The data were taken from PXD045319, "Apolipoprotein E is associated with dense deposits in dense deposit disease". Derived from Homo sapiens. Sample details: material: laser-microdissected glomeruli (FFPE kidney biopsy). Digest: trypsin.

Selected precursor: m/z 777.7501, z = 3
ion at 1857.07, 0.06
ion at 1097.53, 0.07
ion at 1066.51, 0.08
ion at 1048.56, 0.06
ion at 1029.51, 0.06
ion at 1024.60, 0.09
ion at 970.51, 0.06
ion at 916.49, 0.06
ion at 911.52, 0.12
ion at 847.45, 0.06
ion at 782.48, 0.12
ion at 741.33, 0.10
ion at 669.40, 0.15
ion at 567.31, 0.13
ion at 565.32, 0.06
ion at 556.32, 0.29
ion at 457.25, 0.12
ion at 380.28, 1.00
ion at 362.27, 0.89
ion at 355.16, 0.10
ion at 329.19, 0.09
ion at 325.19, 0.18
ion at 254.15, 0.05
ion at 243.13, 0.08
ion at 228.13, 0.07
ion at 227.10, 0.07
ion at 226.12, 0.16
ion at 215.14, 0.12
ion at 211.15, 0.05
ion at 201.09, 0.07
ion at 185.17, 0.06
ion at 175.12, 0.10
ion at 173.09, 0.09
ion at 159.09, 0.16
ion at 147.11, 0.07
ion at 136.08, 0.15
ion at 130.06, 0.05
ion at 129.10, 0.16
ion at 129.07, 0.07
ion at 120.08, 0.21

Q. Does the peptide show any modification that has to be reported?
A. Nope.

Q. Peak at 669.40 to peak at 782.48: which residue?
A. Gap: 113.08 | Match: leucine or isoleucine (L/I) | Residue mass: 113.08

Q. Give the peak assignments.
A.
| m/z | ion |
|---|---|
| 173.09 | y2+ +PG |
| 329.19 | y3+ +R |
| 457.25 | y4+ +Q |
| 556.32 | y5+ +V |
| 669.40 | y6+ +I |
| 782.48 | y7+ +L |
| 911.52 | y8+ +E |
| 1024.60 | y9+ +L |
| 243.13 | b2+ +LE |
| 567.31 | b5+ +PQV |
| 215.14 | a2+ |
| 325.19 | internal PQV |
| 355.16 | internal EPQ |
| 159.09 | immonium W |

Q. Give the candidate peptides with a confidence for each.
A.
1) LEPQVPEQWAELELIVQRPG [99%]

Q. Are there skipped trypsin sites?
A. Missed sites: 0.

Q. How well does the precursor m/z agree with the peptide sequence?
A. The theoretical m/z is 777.7496, which gives an error of +0.6 ppm.

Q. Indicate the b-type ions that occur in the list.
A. b2 and b5.

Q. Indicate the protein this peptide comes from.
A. Laminin subunit beta-2 (LAMB2, P55268), residues 627 to 646.